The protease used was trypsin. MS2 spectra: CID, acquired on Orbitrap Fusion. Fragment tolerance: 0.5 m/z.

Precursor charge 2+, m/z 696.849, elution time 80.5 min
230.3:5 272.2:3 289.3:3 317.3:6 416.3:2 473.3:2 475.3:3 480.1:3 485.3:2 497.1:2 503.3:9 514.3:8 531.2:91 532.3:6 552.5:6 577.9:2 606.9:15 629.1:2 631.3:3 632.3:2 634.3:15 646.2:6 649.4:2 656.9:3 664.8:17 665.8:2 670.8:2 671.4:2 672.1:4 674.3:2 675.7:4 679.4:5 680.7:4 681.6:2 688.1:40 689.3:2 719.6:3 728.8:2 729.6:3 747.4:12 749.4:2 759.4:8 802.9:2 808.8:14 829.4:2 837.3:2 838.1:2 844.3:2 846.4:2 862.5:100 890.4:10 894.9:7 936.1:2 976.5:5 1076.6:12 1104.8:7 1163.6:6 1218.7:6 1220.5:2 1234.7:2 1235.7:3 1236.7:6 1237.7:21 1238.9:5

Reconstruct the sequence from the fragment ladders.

The precursor has m/z 696.849 and charge 2+, which gives a neutral mass of 1391.683 Da.

Take water plus a proton (19.018) as the start and read the y series from the C-terminus:
y? 531.2: +512.2 = a gap, left open
y? 646.2: +115.0 = D
y? 759.4: +113.2 = L/I
y? 890.4: +131.0 = M
y? 1076.6: +186.2 = W
Going from the last y ion to the whole peptide (MH+): 316.1 = S with the terminal +229.16

With a proton (1.007) as the starting point, the b ladder from the N-terminus reads:
b1 317.3: +316.3 = S with the terminal +229.16
b2 503.3: +186.0 = W
b3 634.3: +131.0 = M
b4 747.4: +113.1 = L/I
b5 862.5: +115.1 = D
b6 976.5: +114.0 = N
b8 1218.7: +242.2 = a gap that fits E + L/I, or N + Q (order open)
Last b -> MH+ - H2O (whole peptide): 156.0 = R

From these steps alone: [TMT6plex]-SWMLDN[242.2 Da]R. L = Leu or Ile.

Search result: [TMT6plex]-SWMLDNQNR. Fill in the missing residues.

242.2 Da is QN, whose residues add up to 242.102.
Its calculated mass is 1391.682 Da, and the precursor gives 1391.683.

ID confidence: 0.99
Explained peaks: 862.5: b_5, 531.2: y_4, 688.1: precursor-H2O^2, 634.3: b_3, 1076.6: y_8, 747.4: b_4, 890.4: y_7, 503.3: b_2, 514.3: y_4-NH3, 759.4: y_6, 1218.7: b_8, 532.3: y_4 iso1, 317.3: b_1, 646.2: y_5, 976.5: b_6, 475.3: a_2, 272.2: y_2-NH3, 485.3: b_2-H2O